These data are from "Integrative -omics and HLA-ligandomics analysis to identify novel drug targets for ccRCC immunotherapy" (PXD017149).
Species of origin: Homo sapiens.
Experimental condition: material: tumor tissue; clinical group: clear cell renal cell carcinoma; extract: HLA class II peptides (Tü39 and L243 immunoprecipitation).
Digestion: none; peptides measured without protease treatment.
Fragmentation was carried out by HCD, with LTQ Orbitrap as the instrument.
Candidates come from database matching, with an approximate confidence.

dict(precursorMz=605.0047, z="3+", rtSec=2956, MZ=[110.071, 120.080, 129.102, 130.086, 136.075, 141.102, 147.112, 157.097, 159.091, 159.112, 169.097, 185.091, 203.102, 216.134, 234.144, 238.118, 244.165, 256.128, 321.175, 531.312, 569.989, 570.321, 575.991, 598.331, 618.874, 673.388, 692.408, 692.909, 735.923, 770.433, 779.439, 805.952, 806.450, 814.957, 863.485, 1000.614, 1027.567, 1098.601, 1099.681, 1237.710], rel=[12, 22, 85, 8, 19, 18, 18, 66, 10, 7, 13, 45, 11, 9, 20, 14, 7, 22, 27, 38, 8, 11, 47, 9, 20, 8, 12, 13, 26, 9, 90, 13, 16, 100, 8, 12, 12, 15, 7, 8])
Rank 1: SPASSFHVLRSLPLSSK
Posterior probability: 0.99
PTMs: none
Elemental formula: C81H133N23O24
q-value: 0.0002
Source protein: Integrin beta-5 (ITGB5, P18084)
Residues: 81-97
Protein's organism: Homo sapiens
Peak labels: immonium H 110.071, immonium F 120.080, y1-18 129.102, y1-17 130.086, internal PA-28 141.102, y1 147.112, a2 157.097, internal PA 169.097, b2 185.091, y2-18 216.134, y2 234.144, b3-18 238.118, b3 256.128, y3 321.175, y5 531.312, y16(3+) 575.991, y11(2+) 618.874, y12(2+) 692.408, y12(2+) iso1 692.909, y13(2+) 735.923, y14-18(2+) 770.433, y14(2+) 779.439, y15-18(2+) 805.952, y15-17(2+) 806.450, y15(2+) 814.957, y16(2+) 863.485, y9 1000.614, y10 1099.681